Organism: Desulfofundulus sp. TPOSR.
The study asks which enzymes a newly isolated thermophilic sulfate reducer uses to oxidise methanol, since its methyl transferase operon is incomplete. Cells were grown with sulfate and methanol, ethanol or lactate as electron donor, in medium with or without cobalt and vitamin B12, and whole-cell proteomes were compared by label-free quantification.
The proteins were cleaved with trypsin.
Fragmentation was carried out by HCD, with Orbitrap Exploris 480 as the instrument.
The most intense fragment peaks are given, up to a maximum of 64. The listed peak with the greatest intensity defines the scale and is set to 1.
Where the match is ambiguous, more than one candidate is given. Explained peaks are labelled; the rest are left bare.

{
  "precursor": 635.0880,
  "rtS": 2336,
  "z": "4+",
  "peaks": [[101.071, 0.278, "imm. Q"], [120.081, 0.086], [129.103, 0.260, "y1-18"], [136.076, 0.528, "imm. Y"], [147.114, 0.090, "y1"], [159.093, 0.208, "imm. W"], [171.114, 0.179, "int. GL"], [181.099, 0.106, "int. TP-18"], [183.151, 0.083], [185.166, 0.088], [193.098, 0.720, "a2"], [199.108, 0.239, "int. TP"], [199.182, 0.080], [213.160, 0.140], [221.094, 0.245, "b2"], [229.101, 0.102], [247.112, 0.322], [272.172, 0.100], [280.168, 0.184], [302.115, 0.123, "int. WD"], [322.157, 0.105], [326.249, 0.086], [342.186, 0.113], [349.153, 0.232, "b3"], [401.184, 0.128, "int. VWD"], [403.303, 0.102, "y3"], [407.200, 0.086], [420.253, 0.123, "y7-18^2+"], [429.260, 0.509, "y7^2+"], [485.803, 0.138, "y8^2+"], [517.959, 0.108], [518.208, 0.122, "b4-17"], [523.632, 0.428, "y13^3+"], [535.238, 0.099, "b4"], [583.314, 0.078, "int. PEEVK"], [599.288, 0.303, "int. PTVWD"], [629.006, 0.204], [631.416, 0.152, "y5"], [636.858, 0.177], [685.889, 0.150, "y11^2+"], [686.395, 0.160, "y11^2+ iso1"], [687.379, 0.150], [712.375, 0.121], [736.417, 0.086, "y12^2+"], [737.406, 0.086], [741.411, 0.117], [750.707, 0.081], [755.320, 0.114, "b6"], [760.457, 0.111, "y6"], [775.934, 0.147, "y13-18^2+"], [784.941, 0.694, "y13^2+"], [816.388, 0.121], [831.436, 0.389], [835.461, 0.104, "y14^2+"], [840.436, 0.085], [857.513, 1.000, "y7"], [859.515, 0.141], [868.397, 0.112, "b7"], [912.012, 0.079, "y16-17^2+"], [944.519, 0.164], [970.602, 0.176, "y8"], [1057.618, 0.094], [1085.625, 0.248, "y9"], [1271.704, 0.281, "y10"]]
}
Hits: {"GYQWYGLTPTVWDIPEEVKKK": "near certain, 99%"}
Modified residues: none; Molecular formula: C121H177N27O33; Error: +8.9 ppm; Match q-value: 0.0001; Neutral mass: 2536.323 Da; Residues the ladder does not order: G1-Y2, Y5-G6, E17-V18